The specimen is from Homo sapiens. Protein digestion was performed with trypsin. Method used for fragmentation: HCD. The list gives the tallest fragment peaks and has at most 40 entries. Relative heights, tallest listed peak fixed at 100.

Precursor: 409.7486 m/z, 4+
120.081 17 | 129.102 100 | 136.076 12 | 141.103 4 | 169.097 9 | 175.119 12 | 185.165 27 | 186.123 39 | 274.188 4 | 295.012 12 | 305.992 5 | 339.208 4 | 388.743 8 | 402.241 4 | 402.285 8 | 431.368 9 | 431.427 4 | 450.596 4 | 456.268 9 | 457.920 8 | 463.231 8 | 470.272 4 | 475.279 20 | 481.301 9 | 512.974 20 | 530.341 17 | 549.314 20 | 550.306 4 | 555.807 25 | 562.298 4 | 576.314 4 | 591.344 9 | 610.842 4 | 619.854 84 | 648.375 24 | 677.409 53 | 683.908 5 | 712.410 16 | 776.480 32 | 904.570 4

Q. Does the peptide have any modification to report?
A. None.

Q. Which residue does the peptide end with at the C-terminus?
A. The residue is lysine (K).

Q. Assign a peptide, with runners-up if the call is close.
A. VLGKGGYGKVFQVRK - 0.99

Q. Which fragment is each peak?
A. 402.285 (y3) | 530.341 (y4) | 677.409 (y5) | 339.208 (y5^2) | 776.480 (y6) | 388.743 (y6^2) | 904.570 (y7) | 481.301 (y8^2) | 591.344 (y10^2) | 619.854 (y11^2) | 683.908 (y12^2) | 456.268 (y12^3) | 712.410 (y13^2) | 475.279 (y13^3) | 512.974 (y14^3) | 129.102 (y1-H2O) | 185.165 (a2) | 186.123 (internal GK) | 120.081 (immonium F) | 136.076 (immonium Y)

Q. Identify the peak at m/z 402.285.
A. The ion y3 gives the peak at m/z 402.285; it corresponds to the last 3 residues (VRK), charge 1+.

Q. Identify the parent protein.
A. Ribosomal protein S6 kinase beta-1 (RPS6KB1, P23443), residues 96 to 110 (shared; other genes: 1).